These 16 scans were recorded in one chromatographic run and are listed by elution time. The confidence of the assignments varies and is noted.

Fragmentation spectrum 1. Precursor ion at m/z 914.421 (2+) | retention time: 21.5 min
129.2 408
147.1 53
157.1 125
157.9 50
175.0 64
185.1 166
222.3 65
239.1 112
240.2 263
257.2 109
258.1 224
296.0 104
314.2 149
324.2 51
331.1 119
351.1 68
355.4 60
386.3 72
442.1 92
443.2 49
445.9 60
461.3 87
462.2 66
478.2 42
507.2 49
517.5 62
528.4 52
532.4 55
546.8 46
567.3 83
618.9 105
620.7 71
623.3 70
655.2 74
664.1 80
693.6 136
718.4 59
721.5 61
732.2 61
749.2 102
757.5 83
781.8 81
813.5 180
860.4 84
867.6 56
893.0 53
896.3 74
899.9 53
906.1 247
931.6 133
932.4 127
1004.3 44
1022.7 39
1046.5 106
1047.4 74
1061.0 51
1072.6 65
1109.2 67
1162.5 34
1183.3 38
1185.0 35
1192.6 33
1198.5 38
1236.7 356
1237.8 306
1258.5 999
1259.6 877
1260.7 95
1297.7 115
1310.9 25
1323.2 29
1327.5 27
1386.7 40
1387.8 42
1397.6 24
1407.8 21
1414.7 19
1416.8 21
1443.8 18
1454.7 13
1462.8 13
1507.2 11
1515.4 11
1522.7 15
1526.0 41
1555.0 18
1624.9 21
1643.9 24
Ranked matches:
  ALEQKPDDAQYYCQR: probable
Protein: Protein SGT1 homolog (SUGT1, Q9Y2Z0); Organism: Homo sapiens
Peak annotations: 175.0 (y1 +R) | 732.2 (y5) | 860.4 (y6 +Q) | 931.6 (y7 +A) | 1046.5 (y8 +D) | 1258.5 (y10 +PD) | 1386.7 (y11 +K) | 185.1 (b2 +AL) | 314.2 (b3 +E) | 442.1 (b4 +Q) | 813.5 (y13-H2O^2) | 157.1 (a2 or y1-H2O) | 1047.4 (y8 iso1) | 1387.8 (y11 iso1)

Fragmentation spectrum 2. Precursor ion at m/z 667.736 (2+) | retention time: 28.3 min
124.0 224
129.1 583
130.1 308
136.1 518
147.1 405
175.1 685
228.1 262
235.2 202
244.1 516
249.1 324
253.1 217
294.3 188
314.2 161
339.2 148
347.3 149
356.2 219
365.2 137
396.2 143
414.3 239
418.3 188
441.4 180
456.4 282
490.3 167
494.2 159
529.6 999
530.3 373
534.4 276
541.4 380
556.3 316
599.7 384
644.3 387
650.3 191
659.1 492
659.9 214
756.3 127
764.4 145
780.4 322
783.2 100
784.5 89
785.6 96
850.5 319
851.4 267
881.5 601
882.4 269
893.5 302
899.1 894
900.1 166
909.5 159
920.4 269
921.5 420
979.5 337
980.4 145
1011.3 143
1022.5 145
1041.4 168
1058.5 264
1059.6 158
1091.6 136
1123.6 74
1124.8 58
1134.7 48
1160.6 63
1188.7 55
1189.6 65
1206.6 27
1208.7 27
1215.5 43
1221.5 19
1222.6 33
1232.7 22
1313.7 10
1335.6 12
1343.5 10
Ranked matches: unidentified

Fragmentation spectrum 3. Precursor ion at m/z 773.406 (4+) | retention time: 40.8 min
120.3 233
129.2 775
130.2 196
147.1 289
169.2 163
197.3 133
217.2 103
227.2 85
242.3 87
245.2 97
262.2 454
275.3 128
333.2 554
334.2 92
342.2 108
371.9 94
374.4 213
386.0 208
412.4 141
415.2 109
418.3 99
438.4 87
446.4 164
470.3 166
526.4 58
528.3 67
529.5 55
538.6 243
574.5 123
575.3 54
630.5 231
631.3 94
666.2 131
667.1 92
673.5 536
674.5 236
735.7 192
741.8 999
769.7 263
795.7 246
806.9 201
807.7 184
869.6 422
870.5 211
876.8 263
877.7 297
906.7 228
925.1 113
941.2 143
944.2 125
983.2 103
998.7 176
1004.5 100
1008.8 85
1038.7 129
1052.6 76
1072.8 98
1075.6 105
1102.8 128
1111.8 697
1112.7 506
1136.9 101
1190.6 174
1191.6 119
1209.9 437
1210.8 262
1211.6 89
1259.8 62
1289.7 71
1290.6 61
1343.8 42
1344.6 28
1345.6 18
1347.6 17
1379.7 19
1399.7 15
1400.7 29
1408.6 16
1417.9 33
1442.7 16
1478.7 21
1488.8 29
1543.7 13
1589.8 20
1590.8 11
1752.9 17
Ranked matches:
  QLDLTKNEIDVVRAGTAGPGDALYAMLMK: possible
  ARIQQDTGIPEEDQELLQEAGLALIPDK: unlikely
More than one sequence is compatible with the scan.
Peak annotations for the first candidate: 147.1 (y1 +K) | 869.6 (y7) | 1209.9 (y11) | 242.3 (b2 +QL) | 470.3 (b4 +DL) | 877.7 (b16^2) | 1111.8 (b22^2) | 741.8 (b22^3) | 129.2 (y1-H2O) | 374.4 (y3-NH3) | 1478.7 (y15-NH3) | 795.7 (b7-H2O) | 1102.8 (b22-H2O^2) | 1038.7 (b9-NH3 or y9-NH3) | 870.5 (y7 iso1) | 1210.8 (y11 iso1)

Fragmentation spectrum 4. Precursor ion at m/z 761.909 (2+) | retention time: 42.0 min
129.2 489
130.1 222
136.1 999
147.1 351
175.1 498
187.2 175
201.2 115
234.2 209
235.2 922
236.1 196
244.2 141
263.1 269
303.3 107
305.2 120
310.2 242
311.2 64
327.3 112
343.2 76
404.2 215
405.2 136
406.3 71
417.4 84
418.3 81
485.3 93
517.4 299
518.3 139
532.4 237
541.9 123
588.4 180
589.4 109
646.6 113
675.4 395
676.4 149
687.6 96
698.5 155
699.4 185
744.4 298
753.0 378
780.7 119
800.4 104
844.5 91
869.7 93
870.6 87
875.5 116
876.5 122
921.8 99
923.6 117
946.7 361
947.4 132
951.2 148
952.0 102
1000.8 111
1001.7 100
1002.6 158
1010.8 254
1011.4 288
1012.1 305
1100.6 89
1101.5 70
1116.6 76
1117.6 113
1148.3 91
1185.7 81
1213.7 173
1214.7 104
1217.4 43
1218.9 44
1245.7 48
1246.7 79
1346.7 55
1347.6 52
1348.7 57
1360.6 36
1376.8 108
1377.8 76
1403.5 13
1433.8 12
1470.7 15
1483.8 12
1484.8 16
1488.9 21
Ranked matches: none found

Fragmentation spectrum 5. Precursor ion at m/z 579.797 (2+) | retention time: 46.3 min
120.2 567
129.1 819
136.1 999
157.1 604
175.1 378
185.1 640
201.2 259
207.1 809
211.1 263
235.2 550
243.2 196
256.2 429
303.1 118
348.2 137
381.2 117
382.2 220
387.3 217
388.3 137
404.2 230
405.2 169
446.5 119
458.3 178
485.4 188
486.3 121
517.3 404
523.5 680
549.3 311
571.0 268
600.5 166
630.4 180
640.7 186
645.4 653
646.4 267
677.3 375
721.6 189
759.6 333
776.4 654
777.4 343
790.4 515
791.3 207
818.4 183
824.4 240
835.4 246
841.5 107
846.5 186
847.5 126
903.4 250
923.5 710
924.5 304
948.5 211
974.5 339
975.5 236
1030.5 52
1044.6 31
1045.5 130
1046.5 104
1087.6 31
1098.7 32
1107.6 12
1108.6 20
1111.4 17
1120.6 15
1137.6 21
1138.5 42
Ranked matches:
  QDPGDSQKKR: probable
  AYFMQLQTR picked at isotope +1: unlikely
More than one sequence is compatible with the scan.
Modified residues: none; Bond coverage: 5 of 9; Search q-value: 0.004; Protein: Probable G-protein coupled receptor 179 (GPR179, Q6PRD1); Organism: Homo sapiens; Order not fixed by the main ion series: G4-K8
Peak annotations for the first candidate: 175.1 (y1 +R) | 303.1 (y2 +K) | 818.4 (y7) | 458.3 (y8^2 +P) | 1030.5 (y9 +D) | 157.1 (y1-H2O) | 381.2 (b4-NH3 or y6^2) | 571.0 (precursor-H2O^2)

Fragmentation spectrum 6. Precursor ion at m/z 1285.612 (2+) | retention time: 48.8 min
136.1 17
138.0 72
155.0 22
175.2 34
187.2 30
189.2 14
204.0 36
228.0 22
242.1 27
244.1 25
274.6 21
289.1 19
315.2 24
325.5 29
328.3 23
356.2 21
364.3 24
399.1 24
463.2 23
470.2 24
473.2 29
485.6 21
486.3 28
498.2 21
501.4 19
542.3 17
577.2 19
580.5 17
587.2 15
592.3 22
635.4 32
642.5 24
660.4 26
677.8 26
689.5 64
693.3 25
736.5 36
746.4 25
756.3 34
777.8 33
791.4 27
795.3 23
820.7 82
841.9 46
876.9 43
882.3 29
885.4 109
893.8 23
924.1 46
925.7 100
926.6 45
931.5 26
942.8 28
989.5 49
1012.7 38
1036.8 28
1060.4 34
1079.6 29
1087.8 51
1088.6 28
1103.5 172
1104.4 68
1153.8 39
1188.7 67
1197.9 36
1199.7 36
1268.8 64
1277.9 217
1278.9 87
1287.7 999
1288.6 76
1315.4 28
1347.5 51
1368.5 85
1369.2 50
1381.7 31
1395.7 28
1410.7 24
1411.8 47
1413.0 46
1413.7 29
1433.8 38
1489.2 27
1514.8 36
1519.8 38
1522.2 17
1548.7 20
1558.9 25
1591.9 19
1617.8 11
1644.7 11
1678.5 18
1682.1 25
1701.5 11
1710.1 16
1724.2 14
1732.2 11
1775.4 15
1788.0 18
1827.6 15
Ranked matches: unassigned

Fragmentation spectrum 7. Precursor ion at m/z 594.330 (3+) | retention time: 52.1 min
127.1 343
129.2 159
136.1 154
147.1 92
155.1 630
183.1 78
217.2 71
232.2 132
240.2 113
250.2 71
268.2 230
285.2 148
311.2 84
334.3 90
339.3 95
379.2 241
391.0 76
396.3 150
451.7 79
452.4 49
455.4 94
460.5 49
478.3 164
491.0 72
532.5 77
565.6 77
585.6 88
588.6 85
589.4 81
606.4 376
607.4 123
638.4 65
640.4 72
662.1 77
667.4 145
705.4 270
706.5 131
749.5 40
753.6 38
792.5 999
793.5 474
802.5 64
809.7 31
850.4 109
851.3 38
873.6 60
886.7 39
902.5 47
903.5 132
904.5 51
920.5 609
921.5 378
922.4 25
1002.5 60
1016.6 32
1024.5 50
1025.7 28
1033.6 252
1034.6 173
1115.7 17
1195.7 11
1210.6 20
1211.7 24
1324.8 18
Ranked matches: no confident match

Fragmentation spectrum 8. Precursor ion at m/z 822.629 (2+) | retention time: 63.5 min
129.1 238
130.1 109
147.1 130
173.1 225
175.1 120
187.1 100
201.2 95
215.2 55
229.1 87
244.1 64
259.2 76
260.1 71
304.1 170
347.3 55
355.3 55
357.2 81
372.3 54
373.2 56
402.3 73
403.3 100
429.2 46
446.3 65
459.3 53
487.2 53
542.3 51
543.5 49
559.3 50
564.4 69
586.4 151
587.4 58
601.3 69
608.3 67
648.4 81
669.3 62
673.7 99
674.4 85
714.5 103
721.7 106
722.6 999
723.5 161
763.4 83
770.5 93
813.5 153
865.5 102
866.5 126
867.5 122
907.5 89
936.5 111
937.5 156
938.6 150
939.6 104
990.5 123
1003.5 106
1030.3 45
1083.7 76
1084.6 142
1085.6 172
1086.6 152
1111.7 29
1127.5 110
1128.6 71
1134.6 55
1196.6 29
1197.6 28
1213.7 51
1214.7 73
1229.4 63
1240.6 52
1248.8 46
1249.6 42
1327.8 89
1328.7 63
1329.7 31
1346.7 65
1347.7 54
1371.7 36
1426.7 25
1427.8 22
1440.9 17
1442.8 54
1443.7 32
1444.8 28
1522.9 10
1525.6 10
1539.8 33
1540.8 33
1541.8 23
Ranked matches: no confident match

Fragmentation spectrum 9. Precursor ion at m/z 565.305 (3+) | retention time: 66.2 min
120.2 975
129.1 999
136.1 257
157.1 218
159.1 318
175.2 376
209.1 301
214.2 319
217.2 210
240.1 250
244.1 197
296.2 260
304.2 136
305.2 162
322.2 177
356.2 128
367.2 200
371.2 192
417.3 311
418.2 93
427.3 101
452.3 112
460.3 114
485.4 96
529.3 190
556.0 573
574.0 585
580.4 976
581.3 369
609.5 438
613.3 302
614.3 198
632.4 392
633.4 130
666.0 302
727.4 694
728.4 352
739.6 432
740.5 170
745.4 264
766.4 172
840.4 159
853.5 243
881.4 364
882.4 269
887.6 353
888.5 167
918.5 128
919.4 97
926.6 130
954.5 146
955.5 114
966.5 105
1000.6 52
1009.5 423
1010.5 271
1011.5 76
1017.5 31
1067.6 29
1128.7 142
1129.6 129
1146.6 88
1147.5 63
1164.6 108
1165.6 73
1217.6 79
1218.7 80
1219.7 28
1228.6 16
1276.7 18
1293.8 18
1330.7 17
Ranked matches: no peptide assigned

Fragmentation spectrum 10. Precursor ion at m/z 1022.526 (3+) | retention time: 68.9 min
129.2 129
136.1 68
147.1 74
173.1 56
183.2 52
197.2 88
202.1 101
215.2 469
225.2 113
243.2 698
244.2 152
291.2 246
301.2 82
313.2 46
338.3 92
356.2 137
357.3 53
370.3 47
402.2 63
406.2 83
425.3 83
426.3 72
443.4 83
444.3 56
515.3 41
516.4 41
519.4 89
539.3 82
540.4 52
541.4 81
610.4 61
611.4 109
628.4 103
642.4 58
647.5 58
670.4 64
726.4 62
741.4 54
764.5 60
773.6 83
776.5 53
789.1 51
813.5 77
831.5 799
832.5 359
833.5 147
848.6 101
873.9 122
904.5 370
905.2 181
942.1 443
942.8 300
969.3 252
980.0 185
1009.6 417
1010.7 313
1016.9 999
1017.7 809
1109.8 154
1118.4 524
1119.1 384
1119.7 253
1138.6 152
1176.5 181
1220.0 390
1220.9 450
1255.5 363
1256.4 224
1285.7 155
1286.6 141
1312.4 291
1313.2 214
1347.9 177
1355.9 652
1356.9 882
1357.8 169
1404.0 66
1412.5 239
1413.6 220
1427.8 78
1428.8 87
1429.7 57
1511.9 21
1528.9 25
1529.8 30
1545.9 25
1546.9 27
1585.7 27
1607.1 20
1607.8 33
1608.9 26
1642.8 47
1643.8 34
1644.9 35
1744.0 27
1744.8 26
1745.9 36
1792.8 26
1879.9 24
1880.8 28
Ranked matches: no confident match

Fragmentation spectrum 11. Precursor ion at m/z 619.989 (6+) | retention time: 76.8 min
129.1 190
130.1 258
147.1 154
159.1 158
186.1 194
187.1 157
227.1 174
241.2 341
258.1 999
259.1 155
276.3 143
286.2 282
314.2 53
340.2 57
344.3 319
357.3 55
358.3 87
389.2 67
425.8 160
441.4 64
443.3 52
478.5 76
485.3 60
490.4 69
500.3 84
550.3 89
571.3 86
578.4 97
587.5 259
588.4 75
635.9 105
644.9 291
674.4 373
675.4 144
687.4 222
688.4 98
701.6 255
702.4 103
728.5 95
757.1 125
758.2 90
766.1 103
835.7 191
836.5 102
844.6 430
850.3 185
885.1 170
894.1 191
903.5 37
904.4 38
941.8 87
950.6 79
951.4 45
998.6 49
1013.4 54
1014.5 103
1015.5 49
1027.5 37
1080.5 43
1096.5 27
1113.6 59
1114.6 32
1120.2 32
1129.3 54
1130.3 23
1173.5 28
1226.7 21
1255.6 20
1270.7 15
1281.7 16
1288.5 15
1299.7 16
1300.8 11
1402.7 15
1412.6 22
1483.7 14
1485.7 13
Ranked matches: unidentified

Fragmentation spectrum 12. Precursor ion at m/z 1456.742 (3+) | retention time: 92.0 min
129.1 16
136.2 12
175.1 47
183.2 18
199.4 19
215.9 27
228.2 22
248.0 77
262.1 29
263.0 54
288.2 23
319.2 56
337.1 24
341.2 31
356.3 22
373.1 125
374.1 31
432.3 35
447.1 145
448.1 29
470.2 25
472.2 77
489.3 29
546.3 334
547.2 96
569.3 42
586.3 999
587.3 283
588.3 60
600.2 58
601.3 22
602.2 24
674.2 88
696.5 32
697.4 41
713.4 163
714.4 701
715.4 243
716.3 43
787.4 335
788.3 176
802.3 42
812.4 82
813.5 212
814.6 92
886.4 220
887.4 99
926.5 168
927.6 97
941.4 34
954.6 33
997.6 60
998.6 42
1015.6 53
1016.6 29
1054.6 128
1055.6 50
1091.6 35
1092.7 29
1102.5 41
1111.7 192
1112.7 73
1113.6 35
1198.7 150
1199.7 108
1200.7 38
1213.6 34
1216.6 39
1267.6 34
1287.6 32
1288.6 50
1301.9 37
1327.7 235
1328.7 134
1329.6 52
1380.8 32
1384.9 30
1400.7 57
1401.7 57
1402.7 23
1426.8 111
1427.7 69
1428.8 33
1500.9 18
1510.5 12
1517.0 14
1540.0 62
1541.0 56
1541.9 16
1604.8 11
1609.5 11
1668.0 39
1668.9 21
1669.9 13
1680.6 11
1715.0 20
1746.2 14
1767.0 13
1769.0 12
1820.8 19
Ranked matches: no peptide assigned

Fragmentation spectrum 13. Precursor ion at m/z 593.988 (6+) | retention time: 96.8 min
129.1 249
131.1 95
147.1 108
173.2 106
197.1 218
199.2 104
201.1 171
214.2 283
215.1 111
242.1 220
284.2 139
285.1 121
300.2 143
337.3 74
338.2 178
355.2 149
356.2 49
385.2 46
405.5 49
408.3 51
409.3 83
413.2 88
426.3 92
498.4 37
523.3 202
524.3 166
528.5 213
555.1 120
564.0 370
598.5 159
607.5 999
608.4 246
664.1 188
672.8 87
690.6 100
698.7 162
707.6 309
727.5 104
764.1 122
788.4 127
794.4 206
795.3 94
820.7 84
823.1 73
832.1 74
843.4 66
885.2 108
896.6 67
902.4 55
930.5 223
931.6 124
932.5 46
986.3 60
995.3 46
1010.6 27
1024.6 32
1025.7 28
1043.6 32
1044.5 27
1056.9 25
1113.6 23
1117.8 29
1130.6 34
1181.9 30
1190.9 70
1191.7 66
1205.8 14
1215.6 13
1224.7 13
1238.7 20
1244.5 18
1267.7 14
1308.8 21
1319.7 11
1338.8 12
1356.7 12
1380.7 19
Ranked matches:
  QLLADIIQFHPGDTLKEILSLSASREQEAAHK: confident
Modified residues: none; Bond coverage: 15 of 31; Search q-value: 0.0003; Protein: Ras GTPase-activating-like protein IQGAP3 (IQGAP3, Q86VI3); Organism: Homo sapiens; Order not fixed by the main ion series: Q1-L2, L3-H10, P11-G12, D13-L15, S24-Q27, E28-A30
Peak annotations: 147.1 (y1 +K) | 284.2 (y2 +H) | 555.1 (y5 +EAA) | 528.5 (y9^2) | 564.0 (y10^2 +A) | 607.5 (y11^2 +S) | 664.1 (y12^2 +L) | 707.6 (y13^2 +S) | 764.1 (y14^2 +L) | 820.7 (y15^2 +I) | 885.2 (y16^2 +E) | 1113.6 (y20^2) | 1190.9 (y22^2 +PG) | 242.1 (b2 +QL) | 832.1 (b15^2) | 129.1 (y1-H2O) | 1308.8 (y12-H2O) | 523.3 (b5-H2O) | 1024.6 (b9-H2O) | 214.2 (a2) | 338.2 (b3-NH3 or y3-NH3) | 355.2 (y3 or b3) | 409.3 (b4-NH3 or y4-NH3) | 426.3 (y4 or b4) | 794.4 (y7-H2O or y22^3)

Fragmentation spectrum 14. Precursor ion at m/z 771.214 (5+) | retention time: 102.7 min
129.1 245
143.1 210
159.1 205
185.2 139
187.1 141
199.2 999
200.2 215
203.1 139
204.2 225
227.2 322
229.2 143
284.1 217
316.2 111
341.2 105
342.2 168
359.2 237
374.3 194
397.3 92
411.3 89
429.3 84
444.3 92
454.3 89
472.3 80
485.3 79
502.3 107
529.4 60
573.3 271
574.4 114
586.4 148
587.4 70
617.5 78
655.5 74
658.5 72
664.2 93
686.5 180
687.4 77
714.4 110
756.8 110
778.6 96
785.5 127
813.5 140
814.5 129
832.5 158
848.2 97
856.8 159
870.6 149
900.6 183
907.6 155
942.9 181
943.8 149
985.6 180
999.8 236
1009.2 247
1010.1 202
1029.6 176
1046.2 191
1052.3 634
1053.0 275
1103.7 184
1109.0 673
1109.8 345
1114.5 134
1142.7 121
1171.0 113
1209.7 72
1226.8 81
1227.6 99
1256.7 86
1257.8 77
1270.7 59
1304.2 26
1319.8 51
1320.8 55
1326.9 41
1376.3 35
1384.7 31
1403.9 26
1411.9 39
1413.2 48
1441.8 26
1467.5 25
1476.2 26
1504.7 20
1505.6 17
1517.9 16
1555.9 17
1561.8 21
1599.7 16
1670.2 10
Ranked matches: no peptide assigned

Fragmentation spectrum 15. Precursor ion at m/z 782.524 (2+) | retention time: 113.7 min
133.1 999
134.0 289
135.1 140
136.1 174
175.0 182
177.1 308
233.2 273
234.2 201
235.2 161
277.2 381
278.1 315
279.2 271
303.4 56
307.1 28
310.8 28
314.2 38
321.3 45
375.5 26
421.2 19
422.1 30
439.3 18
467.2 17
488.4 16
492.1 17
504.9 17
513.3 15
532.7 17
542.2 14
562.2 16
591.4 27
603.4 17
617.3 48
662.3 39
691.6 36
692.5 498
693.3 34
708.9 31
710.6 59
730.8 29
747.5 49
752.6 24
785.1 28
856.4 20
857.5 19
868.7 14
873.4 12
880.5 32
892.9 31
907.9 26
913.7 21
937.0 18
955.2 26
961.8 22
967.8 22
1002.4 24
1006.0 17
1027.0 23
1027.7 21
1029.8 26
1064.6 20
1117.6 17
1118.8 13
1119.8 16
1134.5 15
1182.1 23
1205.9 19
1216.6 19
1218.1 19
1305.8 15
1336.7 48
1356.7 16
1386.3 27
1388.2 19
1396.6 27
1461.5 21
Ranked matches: no confident match

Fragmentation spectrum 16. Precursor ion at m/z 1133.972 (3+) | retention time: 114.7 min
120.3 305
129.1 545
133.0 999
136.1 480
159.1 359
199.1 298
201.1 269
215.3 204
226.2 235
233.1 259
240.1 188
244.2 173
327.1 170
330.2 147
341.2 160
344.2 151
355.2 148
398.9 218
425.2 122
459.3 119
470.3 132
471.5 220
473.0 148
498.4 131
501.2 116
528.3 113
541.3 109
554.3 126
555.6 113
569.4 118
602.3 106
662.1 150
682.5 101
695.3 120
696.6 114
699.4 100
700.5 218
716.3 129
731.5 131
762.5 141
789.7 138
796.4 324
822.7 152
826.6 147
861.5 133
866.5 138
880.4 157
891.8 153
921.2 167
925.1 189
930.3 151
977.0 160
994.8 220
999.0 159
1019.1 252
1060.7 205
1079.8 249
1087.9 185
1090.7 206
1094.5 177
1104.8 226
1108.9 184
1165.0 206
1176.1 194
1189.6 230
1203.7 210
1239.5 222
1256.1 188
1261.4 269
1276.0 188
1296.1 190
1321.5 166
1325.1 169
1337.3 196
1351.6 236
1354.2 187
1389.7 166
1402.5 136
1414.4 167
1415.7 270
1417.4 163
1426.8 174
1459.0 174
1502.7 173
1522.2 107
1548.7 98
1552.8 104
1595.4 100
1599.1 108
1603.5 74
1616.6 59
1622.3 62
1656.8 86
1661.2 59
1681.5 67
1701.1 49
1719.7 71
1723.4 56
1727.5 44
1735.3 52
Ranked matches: unidentified

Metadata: Sample source (organism): Homo sapiens. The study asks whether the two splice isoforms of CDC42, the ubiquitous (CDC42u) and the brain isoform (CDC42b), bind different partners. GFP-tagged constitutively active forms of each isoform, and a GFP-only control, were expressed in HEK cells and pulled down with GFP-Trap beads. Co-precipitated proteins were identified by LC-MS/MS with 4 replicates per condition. The sample: strain: HEK; material: cell lysate; extract: GFP-Trap immunoprecipitation, on-bead trypsin/LysC digest; time: 2 days after transfection. Digestion was done with trypsin. Spectra from Orbitrap Fusion, fragmentation method HCD. Expect fragment mass errors of up to 0.5 m/z.